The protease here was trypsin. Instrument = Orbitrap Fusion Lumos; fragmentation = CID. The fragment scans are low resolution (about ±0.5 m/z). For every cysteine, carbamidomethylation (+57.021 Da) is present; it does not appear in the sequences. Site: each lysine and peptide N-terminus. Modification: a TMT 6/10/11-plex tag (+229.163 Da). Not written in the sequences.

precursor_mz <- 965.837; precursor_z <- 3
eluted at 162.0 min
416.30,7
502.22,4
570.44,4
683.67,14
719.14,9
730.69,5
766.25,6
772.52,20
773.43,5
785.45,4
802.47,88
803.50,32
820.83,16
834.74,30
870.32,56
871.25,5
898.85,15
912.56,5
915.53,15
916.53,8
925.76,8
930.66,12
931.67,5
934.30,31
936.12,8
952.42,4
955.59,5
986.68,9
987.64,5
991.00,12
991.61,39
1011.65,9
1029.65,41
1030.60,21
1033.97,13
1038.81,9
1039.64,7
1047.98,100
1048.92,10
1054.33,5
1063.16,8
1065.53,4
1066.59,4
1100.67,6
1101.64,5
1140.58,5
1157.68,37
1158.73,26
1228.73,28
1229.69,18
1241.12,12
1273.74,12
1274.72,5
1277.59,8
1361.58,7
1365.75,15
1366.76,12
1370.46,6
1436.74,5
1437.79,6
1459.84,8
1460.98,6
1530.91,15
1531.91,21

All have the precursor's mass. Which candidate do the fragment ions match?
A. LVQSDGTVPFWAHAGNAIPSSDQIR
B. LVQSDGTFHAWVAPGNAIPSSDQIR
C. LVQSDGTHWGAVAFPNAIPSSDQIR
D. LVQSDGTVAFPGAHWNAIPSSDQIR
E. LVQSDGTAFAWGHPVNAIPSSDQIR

A
The b and y ion matches total 29 for A, 19 for B, 16 for C, 18 for D and 16 for E.

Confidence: confident, 99%
Interpreted peaks: y3 = 416.30; b3 = 570.44; y13^2+ = 683.67; y14^2+ = 719.14; b12^2+ = 766.25; b5 = 772.52; b5 isotope = 773.43; y7-17 = 785.45; y7 = 802.47; y7 isotope = 803.50; b13^2+ = 834.74; b14^2+ = 870.32; b15^2+ = 898.85; b7-18 = 912.56; y8 = 915.53; y8 isotope = 916.53; b7 = 930.66; b7 isotope = 931.67; y17^2+ = 934.30; b16^2+ = 955.59; y9 = 986.68; y9 isotope = 987.64; b17^2+ = 991.00; b8-18 = 1011.65; b8 = 1029.65; b8 isotope = 1030.60; y19^2+ = 1033.97; b18-18^2+ = 1038.81; b18^2+ = 1047.98; y10 = 1100.67; y11-17 = 1140.58; y11 = 1157.68; y11 isotope = 1158.73; y12 = 1228.73; y12 isotope = 1229.69; b22^2+ = 1241.12; b10 = 1273.74; b10 isotope = 1274.72; y24^2+ = 1277.59; y13 = 1365.75; y13 isotope = 1366.76; y14 = 1436.74; y14 isotope = 1437.79; b11 = 1459.84; b11 isotope = 1460.98; b12 = 1530.91